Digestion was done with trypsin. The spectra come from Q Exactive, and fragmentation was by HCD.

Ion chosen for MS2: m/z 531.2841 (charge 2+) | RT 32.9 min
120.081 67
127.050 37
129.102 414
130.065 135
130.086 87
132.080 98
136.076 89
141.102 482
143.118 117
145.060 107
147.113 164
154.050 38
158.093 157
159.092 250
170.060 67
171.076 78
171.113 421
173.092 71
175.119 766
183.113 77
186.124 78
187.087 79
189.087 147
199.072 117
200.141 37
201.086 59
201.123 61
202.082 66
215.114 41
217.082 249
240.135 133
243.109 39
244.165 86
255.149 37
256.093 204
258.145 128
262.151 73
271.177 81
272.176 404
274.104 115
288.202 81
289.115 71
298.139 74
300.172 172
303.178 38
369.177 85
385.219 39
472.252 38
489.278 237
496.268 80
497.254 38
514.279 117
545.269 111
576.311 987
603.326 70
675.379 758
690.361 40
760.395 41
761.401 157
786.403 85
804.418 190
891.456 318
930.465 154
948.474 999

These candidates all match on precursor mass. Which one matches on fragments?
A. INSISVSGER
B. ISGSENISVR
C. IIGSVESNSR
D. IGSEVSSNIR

Choose D, IGSEVSSNIR. Matched ions (b and y): 2 for A, 5 for B, 3 for C and 10 for D.

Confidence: 0.99
Peak annotations: {"127.050": "internal GS-H2O", "143.118": "a2+", "145.060": "internal GS", "158.093": "y1-NH3+", "171.113": "b2+", "175.119": "y1+", "189.087": "internal SE-CO", "199.072": "internal SE-H2O", "202.082": "internal SN", "217.082": "internal SE", "240.135": "b3-H2O+", "256.093": "internal GSE-H2O", "258.145": "b3+", "271.177": "y2-NH3+", "274.104": "internal GSE", "288.202": "y2+", "289.115": "internal SSN", "369.177": "b4-H2O+", "385.219": "y3-NH3+", "472.252": "y4-NH3+", "489.278": "y4+", "576.311": "y5+", "675.379": "y6+", "804.418": "y7+", "891.456": "y8+", "930.465": "y9-H2O+", "948.474": "y9+"}